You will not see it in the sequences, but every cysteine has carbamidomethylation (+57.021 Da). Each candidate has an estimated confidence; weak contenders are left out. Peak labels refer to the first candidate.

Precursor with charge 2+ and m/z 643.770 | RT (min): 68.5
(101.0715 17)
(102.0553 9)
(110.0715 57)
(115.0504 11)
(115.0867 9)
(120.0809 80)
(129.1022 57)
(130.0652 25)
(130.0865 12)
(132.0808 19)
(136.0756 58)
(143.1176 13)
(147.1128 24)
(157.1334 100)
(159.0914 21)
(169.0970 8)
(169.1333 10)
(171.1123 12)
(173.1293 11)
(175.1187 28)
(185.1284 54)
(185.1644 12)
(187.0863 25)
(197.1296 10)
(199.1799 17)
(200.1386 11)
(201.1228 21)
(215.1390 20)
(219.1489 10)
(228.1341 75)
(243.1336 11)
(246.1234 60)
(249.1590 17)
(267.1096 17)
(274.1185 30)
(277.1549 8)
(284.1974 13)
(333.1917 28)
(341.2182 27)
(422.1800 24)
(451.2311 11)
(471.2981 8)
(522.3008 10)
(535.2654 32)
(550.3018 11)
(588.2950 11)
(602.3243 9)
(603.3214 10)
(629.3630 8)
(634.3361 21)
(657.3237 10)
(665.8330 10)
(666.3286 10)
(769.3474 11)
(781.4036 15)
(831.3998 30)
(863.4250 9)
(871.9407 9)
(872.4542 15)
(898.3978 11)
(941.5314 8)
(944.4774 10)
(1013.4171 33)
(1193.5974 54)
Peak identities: 147.1128 [y1+] | 333.1917 [y2+] | 769.3474 [y6+] | 898.3978 [y7+] | 1013.4171 [y8+] | 274.1185 [b2+] | 129.1022 [y1-H2O+] | 130.0865 [y1-NH3+] | 246.1234 [a2+] | 102.0553 [imm. E] | 120.0809 [imm. F] | 159.0914 [imm. W]
Candidates:
1) SWDESSFDWK, very strong
Mods: none
Chemical formula: C59H75N13O20
Bonds covered: 5 of 9
Source protein: Membrane metallo-endopeptidase-like 1 (A0A7M7H6E2)
Organism: Nasonia vitripennis
Order not shown by the fragments: S1-W2, S5-D8
Likely interfering peptide: LNIIWGPADSAK/2 at m/z 642.85, with 228.1341 [b2+] | 341.2182 [b3+] | 588.2950 [y6+] | 831.3998 [y8+] | 944.4774 [y9+]

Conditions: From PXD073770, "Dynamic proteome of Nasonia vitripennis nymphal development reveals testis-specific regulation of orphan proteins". The analysed material came from Nasonia vitripennis. Proteins were cut into peptides with trypsin. The measurements were made on Q Exactive HF.